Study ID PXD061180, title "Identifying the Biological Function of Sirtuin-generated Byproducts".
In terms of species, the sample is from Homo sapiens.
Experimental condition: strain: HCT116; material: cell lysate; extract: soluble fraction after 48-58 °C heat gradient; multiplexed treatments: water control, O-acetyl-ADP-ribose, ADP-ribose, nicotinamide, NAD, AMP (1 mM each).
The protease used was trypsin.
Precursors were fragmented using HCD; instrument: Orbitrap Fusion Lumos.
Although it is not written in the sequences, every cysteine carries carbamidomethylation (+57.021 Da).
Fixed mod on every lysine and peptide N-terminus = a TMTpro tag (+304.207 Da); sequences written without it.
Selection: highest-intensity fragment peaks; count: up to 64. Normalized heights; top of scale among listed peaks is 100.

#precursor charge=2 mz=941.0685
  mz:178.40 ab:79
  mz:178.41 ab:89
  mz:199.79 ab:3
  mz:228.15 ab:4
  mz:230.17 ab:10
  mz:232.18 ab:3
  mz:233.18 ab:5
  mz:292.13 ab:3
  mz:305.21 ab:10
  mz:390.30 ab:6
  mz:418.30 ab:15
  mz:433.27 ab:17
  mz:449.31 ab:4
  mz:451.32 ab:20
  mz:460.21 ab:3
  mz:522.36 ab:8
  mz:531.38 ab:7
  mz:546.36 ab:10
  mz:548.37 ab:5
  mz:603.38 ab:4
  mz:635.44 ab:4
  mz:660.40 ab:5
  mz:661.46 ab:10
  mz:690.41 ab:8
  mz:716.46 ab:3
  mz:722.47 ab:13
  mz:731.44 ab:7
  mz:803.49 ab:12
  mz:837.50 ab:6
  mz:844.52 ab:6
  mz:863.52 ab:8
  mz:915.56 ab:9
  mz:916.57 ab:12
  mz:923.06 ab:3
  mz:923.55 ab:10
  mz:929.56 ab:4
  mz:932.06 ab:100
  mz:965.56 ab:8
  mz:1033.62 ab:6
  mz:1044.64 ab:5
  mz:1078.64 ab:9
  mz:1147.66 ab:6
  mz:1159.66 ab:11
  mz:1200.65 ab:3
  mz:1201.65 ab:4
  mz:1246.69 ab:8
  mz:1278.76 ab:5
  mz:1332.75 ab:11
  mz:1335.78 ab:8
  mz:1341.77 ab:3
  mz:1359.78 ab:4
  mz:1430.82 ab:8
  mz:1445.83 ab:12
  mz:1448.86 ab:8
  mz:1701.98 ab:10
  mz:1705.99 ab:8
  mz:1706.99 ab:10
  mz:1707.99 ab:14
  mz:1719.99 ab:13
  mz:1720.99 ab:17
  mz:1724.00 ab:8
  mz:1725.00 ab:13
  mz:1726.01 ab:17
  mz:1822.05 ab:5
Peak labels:
mz,ion
451.32,y1
522.36,y2
635.44,y3
722.47,y4
837.50,y5
965.56,y6
1078.64,y7
1278.76,y9
1335.78,y10
1448.86,y11
433.27,b1
546.36,b2
603.38,b3
690.41,b4
803.49,b5
916.57,b6
1044.64,b7
1159.66,b8
1246.69,b9
1359.78,b10
1430.82,b11
1341.77,b10-18
932.06,parent-18(2+)
305.21,whole tag
Best match: QLGSILQDSLAK, probability 99%
Chemical formula: C71[13C]14H147N17[15N]4O25
Calculated monoisotopic mass: 1880.1228 Da
Precursor error: -0.2 ppm
Share of listed intensity explained: 40%
Bonds covered: 11 of 11
Protein: Pericentriolar material 1 protein (PCM1, Q15154)
Species: Homo sapiens
Stretches of unproven order: none